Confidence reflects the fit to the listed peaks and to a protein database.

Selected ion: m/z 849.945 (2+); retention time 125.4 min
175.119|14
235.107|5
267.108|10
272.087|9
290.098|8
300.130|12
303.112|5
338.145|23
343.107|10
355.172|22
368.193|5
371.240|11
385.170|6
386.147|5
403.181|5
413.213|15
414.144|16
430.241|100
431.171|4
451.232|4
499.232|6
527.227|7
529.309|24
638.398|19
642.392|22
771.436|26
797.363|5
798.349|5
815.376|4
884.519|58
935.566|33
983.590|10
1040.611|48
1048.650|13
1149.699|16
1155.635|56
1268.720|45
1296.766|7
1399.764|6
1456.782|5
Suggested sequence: AGNGMLDGVLELVPSAR
Confidence in the match: 99%
Modified residues: none; Formula: C72H123N21O24S; Theoretical neutral mass: 1697.8771 Da; Cleavages seen: 12 of 16; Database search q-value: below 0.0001; Measured neutral mass: 1697.875 Da; Order not shown by the fragments: A1-N3, P14-A16
Interpreted peaks: 175.119 = y1 | 300.130 = b4 | 303.112 = internal NGM | 413.213 = y4-NH3 | 414.144 = b5-NH3 | 430.241 = y4 | 431.171 = b5 | 527.227 = b6-NH3 | 529.309 = y5 | 642.392 = y6 | 771.436 = y7 | 797.363 = b9-H2O | 798.349 = b9-NH3 | 815.376 = b9 | 884.519 = y8 | 983.590 = y9 | 1040.611 = y10 | 1155.635 = y11 | 1268.720 = y12 | 1399.764 = y13 | 1456.782 = y14

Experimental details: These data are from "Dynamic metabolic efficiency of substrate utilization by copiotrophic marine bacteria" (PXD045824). Species listed for the study: Alteromonas macleodii and Ruegeria pomeroyi DSS-3. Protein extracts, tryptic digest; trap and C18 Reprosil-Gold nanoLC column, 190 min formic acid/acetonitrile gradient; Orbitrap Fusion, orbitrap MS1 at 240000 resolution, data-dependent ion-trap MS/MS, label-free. Sample conditions: strain: DSS-3; material: cells; medium: glucose + acetate. Proteolytic enzyme: trypsin. Instrument: Orbitrap Fusion.